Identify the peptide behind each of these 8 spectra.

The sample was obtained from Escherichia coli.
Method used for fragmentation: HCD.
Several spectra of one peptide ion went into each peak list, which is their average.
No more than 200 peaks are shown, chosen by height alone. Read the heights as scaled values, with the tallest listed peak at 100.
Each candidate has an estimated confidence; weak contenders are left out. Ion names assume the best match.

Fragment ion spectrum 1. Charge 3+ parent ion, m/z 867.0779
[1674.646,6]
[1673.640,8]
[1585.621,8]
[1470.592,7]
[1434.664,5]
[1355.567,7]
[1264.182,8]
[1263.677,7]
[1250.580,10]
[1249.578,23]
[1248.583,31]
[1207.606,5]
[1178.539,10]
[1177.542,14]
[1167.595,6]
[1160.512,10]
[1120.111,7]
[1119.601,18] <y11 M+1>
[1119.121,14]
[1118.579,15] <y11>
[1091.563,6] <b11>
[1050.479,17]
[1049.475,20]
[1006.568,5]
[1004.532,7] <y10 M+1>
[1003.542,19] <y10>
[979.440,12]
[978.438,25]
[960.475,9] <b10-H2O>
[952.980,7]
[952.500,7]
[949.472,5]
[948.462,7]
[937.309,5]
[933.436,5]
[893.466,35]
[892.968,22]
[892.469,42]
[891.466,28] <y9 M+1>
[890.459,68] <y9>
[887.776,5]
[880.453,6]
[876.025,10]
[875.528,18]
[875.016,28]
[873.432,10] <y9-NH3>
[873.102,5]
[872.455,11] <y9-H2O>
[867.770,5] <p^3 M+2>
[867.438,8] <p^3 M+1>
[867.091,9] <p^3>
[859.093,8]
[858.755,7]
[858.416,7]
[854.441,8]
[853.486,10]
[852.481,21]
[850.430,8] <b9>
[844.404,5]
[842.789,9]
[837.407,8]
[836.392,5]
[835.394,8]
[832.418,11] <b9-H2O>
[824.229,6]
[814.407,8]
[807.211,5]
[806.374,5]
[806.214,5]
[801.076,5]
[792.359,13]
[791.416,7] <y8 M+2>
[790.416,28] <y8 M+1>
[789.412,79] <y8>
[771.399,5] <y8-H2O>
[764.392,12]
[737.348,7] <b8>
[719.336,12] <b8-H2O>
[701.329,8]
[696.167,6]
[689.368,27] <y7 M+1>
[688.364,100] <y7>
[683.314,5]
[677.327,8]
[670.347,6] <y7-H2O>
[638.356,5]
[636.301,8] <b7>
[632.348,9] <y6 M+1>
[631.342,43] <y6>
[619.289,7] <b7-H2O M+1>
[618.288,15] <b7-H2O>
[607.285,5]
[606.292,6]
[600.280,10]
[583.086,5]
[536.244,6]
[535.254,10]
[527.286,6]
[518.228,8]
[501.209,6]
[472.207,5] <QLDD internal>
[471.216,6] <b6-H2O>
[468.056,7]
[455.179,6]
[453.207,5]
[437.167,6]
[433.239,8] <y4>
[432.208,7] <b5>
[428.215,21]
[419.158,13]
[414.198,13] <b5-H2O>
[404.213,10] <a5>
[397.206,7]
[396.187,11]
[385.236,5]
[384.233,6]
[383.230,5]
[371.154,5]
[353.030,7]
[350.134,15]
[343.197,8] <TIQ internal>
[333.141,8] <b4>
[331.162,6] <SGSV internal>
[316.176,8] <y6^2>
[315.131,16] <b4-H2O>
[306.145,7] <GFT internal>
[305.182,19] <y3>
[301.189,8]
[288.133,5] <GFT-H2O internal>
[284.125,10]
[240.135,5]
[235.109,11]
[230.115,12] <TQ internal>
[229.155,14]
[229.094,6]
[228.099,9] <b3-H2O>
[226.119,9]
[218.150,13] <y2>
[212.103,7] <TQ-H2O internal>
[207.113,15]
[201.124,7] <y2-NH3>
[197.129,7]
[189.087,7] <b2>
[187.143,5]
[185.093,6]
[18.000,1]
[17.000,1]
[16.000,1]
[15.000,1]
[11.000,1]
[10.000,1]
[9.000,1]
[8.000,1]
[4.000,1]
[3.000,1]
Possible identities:
1) TSGSVGFTIQLDDC[Carbamidomethyl]DLTTGPTQSAK | very strong, 99%
Order not fixed by the main ion series: T1-S2, G3-S4, G6-F7, Q10-L11, D12-C14, P20-T21, A24-K25

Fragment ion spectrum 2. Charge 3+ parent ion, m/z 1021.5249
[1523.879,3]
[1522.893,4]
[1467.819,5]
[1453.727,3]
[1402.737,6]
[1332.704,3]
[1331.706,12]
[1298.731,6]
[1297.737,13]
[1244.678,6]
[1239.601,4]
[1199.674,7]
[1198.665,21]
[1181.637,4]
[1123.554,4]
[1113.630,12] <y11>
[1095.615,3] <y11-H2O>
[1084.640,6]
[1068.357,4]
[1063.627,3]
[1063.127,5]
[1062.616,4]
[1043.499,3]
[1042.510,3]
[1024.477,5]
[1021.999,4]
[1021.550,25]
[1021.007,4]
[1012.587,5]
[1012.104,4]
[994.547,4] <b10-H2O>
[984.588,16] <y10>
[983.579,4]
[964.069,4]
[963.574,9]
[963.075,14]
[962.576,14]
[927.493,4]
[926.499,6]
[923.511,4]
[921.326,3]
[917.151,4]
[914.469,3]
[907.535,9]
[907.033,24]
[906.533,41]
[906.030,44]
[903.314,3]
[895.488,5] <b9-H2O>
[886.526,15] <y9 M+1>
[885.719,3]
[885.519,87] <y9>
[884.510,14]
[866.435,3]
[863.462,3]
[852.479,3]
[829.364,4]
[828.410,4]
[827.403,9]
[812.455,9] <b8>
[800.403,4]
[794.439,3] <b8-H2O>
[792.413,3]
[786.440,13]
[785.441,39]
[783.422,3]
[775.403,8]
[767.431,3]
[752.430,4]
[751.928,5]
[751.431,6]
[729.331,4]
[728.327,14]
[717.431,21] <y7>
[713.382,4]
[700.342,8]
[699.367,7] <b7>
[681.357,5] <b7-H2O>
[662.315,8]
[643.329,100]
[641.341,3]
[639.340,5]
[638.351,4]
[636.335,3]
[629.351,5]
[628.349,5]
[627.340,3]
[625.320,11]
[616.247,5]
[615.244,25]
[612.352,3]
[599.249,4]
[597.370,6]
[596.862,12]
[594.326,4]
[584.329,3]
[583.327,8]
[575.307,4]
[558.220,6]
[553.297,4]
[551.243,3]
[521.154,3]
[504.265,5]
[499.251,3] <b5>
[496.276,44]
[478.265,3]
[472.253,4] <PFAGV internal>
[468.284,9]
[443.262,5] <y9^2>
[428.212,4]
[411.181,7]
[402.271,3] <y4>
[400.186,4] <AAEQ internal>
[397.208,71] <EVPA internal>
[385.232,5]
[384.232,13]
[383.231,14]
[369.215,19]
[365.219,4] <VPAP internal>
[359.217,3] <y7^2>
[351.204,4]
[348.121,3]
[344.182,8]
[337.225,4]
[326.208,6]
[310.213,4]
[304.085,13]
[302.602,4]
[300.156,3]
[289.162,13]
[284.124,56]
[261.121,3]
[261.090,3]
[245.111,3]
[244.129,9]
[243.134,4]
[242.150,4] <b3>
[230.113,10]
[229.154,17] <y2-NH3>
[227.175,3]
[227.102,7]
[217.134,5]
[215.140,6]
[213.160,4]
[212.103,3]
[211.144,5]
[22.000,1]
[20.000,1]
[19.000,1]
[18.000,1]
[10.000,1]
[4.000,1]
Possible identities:
1) VAAEQSLITVEGDKAS[HexNAc]M[Oxidation]EVPAPFAGVVK | strong, 85%
Order not fixed by the main ion series: V1-A3, E4-Q5, S6-L7, T9-M17, P20-A21, P22-A24, G25-K28

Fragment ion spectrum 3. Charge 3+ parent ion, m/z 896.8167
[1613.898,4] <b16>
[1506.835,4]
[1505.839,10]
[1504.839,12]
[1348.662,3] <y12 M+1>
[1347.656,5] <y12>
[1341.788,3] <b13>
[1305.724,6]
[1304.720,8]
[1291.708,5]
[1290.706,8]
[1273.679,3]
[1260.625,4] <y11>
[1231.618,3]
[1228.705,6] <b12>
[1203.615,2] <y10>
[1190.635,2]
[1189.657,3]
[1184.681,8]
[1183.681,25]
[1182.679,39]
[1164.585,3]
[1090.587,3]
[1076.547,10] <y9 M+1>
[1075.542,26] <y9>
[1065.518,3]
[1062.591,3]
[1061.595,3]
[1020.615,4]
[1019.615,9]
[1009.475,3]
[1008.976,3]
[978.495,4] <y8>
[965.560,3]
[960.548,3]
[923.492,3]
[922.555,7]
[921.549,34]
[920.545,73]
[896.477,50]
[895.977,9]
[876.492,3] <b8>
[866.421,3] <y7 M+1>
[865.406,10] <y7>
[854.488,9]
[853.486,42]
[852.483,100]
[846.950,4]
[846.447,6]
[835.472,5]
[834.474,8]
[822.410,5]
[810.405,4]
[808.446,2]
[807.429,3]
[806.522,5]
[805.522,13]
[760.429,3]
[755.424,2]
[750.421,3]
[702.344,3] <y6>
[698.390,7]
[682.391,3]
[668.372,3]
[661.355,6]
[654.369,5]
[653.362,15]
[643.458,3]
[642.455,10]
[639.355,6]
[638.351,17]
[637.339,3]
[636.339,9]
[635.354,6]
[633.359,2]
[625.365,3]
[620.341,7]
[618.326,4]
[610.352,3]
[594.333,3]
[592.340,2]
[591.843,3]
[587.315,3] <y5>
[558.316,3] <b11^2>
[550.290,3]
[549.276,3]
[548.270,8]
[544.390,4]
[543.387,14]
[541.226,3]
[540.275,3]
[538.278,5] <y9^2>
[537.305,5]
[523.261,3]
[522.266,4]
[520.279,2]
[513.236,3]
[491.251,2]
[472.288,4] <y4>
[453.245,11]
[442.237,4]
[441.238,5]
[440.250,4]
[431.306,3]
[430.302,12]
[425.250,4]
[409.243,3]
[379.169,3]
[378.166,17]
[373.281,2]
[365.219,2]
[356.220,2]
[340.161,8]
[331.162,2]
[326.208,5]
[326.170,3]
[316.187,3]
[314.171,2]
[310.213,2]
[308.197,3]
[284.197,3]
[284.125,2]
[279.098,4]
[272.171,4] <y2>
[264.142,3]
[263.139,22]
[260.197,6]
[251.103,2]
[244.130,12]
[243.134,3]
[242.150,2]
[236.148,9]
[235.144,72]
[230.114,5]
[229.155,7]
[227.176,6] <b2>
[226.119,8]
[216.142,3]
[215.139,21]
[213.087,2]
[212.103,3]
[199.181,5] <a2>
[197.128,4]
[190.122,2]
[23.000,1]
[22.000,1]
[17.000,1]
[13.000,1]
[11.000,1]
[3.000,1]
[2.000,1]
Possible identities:
1) LLALAEQHPAALISGQPIYDDSIPR | strong, 90%
Order not fixed by the main ion series: A3-H8, P9-A11, S22-I23, P24-R25

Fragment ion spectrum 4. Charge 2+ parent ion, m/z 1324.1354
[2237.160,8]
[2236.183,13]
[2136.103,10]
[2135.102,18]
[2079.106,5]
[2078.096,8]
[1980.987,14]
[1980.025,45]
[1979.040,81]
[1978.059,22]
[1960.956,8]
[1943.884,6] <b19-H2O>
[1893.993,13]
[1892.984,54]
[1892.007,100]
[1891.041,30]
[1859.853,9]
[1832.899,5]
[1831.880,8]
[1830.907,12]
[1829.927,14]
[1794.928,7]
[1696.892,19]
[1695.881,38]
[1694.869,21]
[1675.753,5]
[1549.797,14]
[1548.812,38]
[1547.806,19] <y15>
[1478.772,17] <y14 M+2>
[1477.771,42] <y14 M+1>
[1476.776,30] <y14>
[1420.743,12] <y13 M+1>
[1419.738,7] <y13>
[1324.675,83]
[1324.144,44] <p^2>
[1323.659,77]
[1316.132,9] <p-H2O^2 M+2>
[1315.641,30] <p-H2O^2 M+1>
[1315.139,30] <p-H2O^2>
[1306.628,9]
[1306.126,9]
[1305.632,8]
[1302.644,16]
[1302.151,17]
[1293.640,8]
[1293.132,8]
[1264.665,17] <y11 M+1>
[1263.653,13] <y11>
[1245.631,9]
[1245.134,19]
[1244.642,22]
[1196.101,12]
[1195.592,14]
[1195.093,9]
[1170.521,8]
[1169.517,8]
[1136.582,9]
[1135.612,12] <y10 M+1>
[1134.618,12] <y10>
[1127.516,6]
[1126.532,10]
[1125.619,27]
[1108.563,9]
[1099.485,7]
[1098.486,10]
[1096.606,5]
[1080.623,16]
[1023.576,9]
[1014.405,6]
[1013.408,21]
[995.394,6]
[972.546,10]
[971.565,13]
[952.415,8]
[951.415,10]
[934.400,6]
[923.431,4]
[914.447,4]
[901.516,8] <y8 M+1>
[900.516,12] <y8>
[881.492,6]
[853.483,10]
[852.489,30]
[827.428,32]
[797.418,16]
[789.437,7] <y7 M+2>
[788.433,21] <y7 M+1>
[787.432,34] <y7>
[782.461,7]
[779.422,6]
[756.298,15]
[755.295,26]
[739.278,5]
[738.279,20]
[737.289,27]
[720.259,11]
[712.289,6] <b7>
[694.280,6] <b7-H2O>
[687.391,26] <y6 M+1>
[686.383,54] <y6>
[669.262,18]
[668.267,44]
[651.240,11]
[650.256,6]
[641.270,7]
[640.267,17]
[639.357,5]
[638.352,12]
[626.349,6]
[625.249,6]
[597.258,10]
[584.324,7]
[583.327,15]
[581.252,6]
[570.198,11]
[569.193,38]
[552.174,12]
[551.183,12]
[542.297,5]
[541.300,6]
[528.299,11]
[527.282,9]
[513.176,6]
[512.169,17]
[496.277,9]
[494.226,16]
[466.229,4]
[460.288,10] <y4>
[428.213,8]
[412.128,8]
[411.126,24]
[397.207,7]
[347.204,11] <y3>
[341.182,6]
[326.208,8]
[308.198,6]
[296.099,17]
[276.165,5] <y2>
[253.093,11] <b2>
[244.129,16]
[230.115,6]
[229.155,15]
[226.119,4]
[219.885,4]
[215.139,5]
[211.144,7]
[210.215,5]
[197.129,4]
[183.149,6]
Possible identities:
1) DHDTGVSPVF[Nitro]AGGVEYAITPEIATR | very strong, 99%
Order not fixed by the main ion series: D1-H2, D3-S7, P8-F10, G13-V14, Y16-A17, P20-E21, T24-R25

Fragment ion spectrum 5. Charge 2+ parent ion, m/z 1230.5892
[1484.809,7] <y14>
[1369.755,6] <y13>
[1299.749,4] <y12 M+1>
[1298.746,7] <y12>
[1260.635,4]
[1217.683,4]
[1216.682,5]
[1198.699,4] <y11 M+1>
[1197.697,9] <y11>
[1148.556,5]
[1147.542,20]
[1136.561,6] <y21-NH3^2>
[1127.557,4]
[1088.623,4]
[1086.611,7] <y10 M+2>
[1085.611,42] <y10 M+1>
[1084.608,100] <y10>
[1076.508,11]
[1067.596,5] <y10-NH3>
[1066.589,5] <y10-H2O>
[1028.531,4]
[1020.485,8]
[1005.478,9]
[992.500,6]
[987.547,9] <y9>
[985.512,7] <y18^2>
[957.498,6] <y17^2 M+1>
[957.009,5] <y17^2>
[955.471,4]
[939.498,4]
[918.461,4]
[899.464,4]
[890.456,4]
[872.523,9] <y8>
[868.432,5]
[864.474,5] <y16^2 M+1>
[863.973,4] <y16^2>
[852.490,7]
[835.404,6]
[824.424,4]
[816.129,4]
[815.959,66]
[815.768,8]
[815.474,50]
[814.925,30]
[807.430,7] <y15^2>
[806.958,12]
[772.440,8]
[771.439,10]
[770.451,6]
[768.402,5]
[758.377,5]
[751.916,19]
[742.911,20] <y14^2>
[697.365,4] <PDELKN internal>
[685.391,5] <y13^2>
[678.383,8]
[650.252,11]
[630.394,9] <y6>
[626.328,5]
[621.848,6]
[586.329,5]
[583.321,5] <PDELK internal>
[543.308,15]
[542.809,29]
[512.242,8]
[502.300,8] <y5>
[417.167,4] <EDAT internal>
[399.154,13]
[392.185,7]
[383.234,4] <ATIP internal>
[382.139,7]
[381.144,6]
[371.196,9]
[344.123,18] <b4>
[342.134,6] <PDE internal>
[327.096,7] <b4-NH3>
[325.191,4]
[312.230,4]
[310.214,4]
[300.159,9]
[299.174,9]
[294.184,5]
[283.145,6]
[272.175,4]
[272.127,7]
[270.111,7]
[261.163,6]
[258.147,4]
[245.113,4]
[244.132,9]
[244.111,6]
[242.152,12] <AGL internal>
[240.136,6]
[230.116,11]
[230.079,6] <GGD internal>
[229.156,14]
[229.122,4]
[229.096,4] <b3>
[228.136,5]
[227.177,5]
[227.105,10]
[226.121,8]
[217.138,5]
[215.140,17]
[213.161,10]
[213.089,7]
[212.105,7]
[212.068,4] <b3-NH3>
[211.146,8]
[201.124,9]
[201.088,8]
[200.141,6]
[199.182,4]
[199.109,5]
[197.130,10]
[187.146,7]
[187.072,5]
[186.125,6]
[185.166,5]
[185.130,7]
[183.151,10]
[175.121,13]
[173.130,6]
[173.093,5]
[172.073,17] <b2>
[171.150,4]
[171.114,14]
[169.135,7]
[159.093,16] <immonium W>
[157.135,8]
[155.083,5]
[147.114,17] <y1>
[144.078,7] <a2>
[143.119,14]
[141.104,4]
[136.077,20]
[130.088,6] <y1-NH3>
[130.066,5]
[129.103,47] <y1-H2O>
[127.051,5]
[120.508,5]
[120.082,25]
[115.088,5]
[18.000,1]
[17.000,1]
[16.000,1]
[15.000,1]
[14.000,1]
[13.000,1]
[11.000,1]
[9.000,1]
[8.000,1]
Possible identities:
1) NGGDM[Oxidation]GWLEDATIPDELKNAGLK | strong, 95%
Order not fixed by the main ion series: N1-G2, E16-L17, N19-L22

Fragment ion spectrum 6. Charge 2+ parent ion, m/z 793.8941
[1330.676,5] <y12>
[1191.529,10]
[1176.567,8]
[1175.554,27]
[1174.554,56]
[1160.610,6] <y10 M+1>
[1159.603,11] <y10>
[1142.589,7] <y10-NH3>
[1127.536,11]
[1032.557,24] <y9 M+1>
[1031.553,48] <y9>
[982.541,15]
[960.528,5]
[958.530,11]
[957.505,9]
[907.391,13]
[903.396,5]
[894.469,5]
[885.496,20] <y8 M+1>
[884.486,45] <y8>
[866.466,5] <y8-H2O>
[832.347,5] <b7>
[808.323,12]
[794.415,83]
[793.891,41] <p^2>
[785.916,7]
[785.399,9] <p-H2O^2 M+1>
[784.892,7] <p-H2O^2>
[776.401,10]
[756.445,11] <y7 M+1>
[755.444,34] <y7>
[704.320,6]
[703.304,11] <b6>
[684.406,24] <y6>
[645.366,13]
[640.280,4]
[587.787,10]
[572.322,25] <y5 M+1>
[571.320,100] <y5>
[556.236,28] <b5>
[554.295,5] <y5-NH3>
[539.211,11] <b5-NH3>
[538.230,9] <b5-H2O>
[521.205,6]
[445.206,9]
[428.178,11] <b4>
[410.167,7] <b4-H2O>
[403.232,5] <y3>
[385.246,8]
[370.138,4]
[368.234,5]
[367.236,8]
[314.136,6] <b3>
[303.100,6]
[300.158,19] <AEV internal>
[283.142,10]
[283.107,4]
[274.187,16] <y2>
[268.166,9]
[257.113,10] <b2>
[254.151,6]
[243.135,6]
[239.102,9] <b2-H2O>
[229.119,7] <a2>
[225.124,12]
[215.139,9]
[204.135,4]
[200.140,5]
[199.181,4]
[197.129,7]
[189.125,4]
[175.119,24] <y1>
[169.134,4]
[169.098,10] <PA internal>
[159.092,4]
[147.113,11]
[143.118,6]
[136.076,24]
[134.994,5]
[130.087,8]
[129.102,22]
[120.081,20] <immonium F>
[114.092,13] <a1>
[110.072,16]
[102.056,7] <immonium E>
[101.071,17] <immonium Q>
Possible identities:
1) [Acetyl]-VDGNQFEALPAEVR | very strong, 99%
Order not fixed by the main ion series: V1-D2, P10-A11

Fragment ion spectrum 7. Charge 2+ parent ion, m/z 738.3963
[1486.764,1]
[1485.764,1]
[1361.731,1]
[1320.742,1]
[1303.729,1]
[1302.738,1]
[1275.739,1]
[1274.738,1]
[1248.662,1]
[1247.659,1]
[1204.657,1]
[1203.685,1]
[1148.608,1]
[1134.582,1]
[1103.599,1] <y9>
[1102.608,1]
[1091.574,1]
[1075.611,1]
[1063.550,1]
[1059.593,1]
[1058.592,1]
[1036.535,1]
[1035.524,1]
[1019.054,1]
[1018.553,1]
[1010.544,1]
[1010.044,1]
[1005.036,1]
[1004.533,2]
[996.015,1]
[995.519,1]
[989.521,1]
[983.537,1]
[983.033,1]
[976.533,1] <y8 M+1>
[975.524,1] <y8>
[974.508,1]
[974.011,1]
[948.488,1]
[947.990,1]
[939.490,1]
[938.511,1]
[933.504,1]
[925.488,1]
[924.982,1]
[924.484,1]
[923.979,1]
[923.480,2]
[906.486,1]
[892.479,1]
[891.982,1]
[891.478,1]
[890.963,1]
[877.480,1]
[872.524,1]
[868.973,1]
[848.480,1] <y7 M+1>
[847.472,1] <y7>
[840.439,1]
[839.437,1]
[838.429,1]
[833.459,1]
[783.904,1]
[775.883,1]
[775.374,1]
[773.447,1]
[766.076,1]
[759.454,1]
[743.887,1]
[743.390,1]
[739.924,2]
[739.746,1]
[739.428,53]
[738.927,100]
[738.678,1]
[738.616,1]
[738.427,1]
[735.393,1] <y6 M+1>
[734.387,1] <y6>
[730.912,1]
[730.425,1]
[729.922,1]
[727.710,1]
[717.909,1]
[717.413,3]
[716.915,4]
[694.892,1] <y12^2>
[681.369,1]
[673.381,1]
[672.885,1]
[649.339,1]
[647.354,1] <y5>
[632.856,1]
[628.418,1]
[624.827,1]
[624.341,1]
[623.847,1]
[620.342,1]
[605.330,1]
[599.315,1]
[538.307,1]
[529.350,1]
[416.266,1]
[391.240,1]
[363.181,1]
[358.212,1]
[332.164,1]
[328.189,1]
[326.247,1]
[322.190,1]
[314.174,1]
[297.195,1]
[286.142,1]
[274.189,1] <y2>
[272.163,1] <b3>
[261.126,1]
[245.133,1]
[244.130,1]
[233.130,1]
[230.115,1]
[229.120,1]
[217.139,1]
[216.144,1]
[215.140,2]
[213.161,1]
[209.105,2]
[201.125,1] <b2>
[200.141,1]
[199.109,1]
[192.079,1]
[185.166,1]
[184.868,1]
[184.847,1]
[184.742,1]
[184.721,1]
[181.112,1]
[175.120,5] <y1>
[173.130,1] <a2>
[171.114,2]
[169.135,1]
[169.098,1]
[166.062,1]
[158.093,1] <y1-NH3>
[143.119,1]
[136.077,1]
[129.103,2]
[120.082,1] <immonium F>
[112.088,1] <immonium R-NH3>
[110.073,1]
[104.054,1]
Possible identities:
1) SLATQQLSPFEVR | strong, 90%
Order not fixed by the main ion series: P9-E11

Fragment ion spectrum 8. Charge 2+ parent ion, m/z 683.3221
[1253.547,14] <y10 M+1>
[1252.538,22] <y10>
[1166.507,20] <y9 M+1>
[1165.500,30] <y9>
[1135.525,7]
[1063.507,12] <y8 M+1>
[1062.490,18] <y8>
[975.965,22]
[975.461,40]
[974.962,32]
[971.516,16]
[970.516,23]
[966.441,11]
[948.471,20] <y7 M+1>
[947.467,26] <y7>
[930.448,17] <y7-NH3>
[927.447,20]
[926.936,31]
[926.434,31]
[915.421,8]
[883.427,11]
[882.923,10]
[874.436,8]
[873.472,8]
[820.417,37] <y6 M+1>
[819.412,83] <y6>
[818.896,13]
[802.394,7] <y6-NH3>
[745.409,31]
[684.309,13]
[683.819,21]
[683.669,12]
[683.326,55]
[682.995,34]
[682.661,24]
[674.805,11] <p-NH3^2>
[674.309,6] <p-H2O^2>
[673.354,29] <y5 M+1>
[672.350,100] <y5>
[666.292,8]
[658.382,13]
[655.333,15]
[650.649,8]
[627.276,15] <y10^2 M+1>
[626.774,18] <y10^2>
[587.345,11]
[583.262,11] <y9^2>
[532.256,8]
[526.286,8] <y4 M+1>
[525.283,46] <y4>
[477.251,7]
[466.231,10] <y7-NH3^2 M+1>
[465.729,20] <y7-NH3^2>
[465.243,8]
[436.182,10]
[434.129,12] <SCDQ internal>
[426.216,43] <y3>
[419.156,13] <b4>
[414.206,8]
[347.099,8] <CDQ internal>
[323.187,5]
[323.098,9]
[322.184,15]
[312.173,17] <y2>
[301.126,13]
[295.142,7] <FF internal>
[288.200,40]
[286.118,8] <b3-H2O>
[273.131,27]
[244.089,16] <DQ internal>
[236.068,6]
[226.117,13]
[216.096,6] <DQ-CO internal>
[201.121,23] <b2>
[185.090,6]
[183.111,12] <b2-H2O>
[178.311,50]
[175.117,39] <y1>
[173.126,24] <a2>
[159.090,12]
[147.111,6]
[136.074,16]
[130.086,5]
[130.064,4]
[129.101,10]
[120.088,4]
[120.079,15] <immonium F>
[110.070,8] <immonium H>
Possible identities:
1) LSCDQFFVNHR | very strong, 99%
Order not fixed by the main ion series: none